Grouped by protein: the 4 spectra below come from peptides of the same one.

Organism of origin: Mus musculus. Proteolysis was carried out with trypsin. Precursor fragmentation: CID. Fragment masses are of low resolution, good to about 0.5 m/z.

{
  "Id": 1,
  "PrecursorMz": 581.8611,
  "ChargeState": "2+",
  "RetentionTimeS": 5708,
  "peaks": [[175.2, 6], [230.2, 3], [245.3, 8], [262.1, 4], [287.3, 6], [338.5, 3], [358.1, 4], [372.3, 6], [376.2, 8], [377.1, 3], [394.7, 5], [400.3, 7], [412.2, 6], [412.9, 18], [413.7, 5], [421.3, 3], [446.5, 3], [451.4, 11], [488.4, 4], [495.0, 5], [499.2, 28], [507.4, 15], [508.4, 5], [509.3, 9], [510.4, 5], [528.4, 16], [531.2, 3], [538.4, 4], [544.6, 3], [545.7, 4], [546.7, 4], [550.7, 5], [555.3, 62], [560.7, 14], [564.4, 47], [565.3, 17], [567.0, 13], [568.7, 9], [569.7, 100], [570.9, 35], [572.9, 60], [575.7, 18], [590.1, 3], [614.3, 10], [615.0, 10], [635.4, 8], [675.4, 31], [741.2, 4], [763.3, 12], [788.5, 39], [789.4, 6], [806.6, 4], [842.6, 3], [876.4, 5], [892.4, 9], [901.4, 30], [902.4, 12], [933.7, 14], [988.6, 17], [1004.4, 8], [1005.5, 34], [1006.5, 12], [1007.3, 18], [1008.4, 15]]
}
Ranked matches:
#1 [TMT6plex]-GIQFLISR | 0.99
Interpreted peaks:
175.2,y1
262.1,y2
287.3,b1
358.1,y3-NH3
372.3,a2
400.3,b2
488.4,y4
528.4,b3
572.9,parent-H2O^2
635.4,y5
675.4,b4
763.3,y6
788.5,b5
789.4,b5 13C
876.4,y7
901.4,b6
902.4,b6 13C
988.6,b7

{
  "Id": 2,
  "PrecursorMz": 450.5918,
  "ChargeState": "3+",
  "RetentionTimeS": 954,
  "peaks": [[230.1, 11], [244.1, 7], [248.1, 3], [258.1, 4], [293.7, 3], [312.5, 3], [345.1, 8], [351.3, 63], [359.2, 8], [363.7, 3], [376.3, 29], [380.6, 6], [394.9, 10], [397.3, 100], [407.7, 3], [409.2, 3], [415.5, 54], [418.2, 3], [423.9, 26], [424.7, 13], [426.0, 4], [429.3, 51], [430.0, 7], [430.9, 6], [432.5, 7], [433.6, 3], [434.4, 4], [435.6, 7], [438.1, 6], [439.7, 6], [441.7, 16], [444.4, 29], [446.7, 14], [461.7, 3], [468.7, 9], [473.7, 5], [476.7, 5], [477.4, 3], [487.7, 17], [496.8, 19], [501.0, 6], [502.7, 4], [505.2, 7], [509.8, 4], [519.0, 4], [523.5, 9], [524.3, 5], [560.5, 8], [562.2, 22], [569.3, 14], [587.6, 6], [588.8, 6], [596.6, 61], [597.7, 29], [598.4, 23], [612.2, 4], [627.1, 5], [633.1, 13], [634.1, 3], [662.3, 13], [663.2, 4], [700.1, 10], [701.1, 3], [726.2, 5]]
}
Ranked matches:
#1 [TMT6plex]-REAMAGEK[TMT6plex] | 0.98
Interpreted peaks:
376.3,y1
394.9,b5^2
487.7,b7^2
505.2,y2
562.2,y3
569.3,b3-NH3

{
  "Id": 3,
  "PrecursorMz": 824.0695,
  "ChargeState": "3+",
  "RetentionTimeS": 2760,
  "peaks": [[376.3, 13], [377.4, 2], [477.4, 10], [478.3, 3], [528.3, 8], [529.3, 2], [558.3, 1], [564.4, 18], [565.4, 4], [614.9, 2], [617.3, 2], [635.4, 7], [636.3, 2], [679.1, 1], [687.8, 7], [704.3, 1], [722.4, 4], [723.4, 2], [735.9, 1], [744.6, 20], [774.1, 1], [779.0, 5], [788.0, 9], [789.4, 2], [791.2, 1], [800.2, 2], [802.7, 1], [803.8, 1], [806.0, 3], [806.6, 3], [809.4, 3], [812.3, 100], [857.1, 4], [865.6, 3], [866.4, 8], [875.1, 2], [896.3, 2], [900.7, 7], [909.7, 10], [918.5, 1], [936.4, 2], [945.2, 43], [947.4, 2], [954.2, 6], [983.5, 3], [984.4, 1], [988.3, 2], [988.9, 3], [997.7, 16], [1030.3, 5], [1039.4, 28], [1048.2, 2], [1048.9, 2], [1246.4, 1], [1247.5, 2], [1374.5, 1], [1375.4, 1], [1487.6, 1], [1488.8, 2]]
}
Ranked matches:
#1 [TMT6plex]-GAEAEGGDNSEQLSSSSASTK[TMT6plex] | 0.99
Interpreted peaks:
376.3,y1
377.4,y1 13C
477.4,y2
478.3,y2 13C
564.4,y3
565.4,y3 13C
635.4,y4
636.3,y4 13C
687.8,b12^2
722.4,y5
723.4,y5 13C
744.6,b13^2 or b6
779.0,b14-H2O^2
788.0,b14^2
809.4,y6
866.4,b16-H2O^2 or b16-NH3^2
875.1,b16^2
896.3,y7
909.7,b17-H2O^2
945.2,b18-H2O^2
954.2,b18^2
997.7,b19^2
1030.3,b9

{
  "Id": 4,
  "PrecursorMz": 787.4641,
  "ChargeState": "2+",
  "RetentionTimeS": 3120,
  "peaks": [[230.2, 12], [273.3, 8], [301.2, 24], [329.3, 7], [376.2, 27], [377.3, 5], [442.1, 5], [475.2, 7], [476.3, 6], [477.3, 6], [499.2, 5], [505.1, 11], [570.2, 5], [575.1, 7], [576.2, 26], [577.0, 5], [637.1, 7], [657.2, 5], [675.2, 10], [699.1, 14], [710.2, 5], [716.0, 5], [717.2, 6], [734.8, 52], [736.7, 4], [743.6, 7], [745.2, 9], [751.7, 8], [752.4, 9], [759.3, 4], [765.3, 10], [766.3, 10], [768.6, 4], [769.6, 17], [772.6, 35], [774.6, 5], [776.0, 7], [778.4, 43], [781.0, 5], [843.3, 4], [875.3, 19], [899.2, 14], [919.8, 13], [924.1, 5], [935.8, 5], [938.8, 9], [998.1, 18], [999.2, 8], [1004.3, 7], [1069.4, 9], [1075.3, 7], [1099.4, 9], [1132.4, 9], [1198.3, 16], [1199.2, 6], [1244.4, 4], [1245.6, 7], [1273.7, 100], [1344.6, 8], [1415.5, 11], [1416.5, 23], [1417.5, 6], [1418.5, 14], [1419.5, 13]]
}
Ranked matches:
#1 [TMT6plex]-APTAESLVAEK[TMT6plex] | 0.99
Interpreted peaks:
301.2,b1
376.2,y1
377.3,y1 13C
499.2,b3
505.1,y2
570.2,b4
576.2,y3
577.0,y3 13C
637.1,y10^2
657.2,y4-H2O
675.2,y4
699.1,b5
778.4,parent-H2O^2
875.3,y6
899.2,b7
998.1,b8
999.2,b8 13C
1004.3,y7
1069.4,b9
1075.3,y8
1198.3,b10
1199.2,b10 13C
1273.7,y10

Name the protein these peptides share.
IQ motif and SEC7 domain-containing protein 3 (Iqsec3, Q3TES0).

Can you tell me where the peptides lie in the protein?
APTAESLVAEK (355-365), GAEAEGGDNSEQLSSSSASTK (589-609), GIQFLISR (673-680), REAMAGEK (1028-1035).

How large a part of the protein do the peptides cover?
Coverage = 48/1195 residues = 4%.